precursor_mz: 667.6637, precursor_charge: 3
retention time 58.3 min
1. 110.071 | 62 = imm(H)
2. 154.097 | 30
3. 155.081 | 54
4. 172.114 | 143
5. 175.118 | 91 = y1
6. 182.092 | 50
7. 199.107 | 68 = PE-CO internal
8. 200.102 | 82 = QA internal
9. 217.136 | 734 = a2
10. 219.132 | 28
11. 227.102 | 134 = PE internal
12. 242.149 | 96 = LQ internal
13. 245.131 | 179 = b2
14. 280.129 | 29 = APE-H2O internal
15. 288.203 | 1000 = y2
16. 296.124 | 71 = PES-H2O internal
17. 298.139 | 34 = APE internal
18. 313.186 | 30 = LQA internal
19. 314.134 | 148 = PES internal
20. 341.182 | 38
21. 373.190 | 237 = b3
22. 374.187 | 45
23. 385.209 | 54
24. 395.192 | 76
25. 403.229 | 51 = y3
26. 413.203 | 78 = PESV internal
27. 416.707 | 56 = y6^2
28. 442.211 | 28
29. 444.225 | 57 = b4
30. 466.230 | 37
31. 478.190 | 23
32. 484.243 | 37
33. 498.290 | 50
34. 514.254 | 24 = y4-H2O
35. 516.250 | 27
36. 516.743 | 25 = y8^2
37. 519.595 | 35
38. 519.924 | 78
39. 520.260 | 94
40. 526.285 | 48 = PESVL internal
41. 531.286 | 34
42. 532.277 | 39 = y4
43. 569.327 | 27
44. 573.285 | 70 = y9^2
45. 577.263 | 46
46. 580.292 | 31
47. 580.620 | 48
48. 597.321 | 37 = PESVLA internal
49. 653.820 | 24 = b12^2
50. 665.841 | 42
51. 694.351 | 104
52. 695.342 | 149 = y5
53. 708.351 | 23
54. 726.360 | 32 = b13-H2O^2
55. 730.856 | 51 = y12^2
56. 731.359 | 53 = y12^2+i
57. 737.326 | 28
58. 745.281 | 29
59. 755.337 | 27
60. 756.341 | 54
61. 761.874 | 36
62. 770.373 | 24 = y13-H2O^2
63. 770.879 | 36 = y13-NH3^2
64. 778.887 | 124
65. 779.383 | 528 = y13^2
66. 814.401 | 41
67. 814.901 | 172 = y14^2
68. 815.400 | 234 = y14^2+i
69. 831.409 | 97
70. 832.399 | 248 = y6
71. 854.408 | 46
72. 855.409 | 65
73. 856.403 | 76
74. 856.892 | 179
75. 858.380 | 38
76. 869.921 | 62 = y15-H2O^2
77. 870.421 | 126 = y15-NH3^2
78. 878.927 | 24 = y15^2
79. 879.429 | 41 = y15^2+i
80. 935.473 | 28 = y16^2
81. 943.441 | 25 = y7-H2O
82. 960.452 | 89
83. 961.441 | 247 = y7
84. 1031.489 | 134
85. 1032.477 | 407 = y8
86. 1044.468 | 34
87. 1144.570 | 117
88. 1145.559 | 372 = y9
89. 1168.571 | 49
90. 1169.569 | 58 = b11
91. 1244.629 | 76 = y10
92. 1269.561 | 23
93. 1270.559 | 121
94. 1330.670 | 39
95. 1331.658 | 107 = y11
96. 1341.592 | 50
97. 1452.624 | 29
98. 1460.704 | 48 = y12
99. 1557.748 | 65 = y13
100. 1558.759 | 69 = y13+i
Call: MLQAPESVLAEHYQ(deam)DLR
Estimated probability: 95%
Mods: deamidation on Q14
Calculated monoisotopic mass: 1999.9673 Da
Precursor error: +1.0 ppm
Matched intensity: 71%
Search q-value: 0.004
Protein match: Nucleoside diphosphate kinase, mitochondrial (NME4, O00746)
Position in protein: 73-89
Taxon: Homo sapiens
Neutral mass: 1999.969 Da

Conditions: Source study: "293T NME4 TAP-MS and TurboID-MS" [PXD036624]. Sample origin: Homo sapiens. Conditions of this sample: strain: HEK293T; material: cells; treatment: bait: NME4. The proteins underwent trypsin digestion. Fragmentation: HCD; instrument: Q Exactive HF.